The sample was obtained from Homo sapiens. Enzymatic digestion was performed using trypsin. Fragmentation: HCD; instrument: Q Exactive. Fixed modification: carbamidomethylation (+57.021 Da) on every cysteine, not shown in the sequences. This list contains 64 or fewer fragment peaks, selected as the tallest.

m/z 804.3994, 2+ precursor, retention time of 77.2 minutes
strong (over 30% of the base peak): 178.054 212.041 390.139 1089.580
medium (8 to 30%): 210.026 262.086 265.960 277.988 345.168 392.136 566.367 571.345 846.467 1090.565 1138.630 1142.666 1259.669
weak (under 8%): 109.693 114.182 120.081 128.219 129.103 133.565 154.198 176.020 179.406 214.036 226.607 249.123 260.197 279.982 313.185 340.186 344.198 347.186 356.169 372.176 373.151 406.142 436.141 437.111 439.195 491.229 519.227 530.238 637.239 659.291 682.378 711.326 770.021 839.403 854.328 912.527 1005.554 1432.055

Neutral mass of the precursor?
Evaluating 2 × (m/z − 1.00728) gives 1606.784 Da.

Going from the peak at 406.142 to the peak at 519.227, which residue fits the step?
The two peaks differ by 113.085; this matches leucine or isoleucine (L/I), residue mass 113.084.

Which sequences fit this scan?
M(+15.99)NSGIGWFQPDVLK - 0.99

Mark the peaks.
260.197 y_2, 571.345 y_5, 846.467 y_7, 1089.580 y_9, 1259.669 y_11, 262.086 b_2, 406.142 b_4, 519.227 b_5, 129.103 y_1-H2O, 682.378 y_6-NH3, 491.229 a_5, 120.081 imm F

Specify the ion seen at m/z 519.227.
Identity of m/z 519.227: b_5 - the first 5 residues (MNSGI), charge 1+.

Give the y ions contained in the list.
y2, y5, y7, y9 and y11.

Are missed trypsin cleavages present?
No missed sites.